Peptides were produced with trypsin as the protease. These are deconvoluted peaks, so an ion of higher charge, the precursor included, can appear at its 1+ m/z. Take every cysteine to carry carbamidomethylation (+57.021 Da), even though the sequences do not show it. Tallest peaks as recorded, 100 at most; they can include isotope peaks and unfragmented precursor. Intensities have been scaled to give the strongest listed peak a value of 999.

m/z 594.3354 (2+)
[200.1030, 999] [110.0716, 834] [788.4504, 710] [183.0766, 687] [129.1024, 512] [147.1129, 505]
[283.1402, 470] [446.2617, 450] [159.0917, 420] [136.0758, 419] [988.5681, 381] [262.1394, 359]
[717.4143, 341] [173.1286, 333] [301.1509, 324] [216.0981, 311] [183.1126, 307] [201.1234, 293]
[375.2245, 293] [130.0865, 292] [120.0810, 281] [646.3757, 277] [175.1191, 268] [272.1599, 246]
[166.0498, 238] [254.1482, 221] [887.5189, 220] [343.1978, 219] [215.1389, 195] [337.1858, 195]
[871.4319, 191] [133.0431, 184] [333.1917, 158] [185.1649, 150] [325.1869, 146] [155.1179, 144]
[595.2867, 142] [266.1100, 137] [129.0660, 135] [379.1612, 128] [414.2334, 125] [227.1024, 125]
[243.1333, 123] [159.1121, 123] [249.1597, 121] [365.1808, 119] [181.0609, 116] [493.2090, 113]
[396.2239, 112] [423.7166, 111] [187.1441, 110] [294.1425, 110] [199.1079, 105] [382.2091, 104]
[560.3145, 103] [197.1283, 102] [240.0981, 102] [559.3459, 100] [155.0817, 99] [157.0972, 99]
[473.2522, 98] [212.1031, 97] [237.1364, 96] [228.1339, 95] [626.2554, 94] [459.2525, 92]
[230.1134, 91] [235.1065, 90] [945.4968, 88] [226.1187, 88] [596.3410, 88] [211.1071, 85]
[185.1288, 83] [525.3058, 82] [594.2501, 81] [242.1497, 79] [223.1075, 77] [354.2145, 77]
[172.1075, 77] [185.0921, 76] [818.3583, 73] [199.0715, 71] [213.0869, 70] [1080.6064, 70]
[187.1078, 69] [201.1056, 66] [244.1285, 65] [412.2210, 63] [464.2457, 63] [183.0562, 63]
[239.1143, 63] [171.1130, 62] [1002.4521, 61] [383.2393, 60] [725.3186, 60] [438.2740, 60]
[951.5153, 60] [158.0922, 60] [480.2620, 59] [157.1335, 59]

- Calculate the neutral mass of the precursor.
  Applying (m/z − 1.00728) × 2 yields 1186.656 Da.

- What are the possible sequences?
  AQTVAASIALDK [99%]

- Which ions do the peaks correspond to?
  129.1024: y1-H2O, 130.0865: y1-NH3, 147.1129: y1, 172.1075: a2, 183.0766: b2-NH3, 200.1030: b2, 201.1056: b2 isotope, 212.1031: AAS-H2O internal, 230.1134: AAS internal, 242.1497: VAA internal, 244.1285: y2-H2O, 254.1482: TVA-H2O internal, 262.1394: y2, 272.1599: TVA internal, 283.1402: b3-H2O, 301.1509: b3, 343.1978: TVAA internal, 375.2245: y3, 382.2091: b4-H2O, 446.2617: y4, 559.3459: y5, 646.3757: y6, 717.4143: y7, 788.4504: y8, 887.5189: y9, 988.5681: y10

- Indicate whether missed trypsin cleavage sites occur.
  No, none.

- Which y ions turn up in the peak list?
  y1, y2, y3, y4, y5, y6, y7, y8, y9 and y10.

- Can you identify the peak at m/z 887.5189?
  m/z 887.5189 is assigned as y9, that is, the last 9 residues (VAASIALDK), charge 1+.

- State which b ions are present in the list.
  b2 and b3.